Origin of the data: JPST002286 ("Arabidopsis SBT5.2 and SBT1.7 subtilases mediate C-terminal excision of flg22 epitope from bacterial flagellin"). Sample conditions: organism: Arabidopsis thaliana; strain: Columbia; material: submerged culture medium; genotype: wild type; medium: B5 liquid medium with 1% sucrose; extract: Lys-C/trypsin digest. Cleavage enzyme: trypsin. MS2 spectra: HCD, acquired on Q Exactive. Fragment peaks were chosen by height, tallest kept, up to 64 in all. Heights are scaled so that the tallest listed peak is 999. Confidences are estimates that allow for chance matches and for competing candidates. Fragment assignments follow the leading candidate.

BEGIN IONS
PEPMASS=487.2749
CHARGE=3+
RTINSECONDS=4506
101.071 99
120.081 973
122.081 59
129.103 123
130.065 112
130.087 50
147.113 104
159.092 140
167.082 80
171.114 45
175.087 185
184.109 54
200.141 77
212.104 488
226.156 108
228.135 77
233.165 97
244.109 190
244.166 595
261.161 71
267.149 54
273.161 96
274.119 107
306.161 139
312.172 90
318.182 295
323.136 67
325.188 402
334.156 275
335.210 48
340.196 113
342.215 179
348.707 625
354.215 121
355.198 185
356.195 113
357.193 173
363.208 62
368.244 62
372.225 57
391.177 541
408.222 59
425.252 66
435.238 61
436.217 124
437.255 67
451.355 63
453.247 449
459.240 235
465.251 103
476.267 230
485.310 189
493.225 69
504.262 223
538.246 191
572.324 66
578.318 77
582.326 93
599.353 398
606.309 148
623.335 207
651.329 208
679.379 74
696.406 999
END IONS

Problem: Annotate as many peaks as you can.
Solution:
- y1+, 147.113
- y2+, 244.166
- y3+, 372.225
- y4+, 485.310
- y5+, 599.353
- y6+, 696.406
- y6++, 348.707
- b2+, 334.156
- b3+, 391.177
- b4+, 504.262
- b5+, 651.329
- y1-H2O+, 129.103
- y1-NH3+, 130.087
- y2-H2O+, 226.156
- y3-H2O+, 354.215
- y3-NH3+, 355.198
- y5-NH3+, 582.326
- y6-NH3+, 679.379
- y6-NH3++, 340.196
- a2+, 306.161
- a4+, 476.267
- a5+, 623.335
- int. GL, 171.114
- int. PN-CO, 184.109
- int. NL-CO, 200.141
- int. PN, 212.104
- int. NL, 228.135
- int. LF-CO, 233.165
- int. WG, 244.109
- int. LF, 261.161
- int. GLF, 318.182
- int. LPN, 325.188
- int. NLQ, 356.195
- int. WGL, 357.193
- int. PNLQ, 453.247
- imm Q, 101.071
- imm F, 120.081
- imm W, 159.092

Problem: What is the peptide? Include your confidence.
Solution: FWGLFLPNLQPK - 99%

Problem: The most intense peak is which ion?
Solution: m/z 696.406, ion y6+, the last 6 residues (PNLQPK), charge 1+.

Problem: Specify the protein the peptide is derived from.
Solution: Probable glucan endo-1,3-beta-glucosidase BG3 (BG3, F4J270, Arabidopsis thaliana), residues 324 to 335; number of other genes with the same peptide: 3.

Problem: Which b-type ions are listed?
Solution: b2, b3, b4 and b5.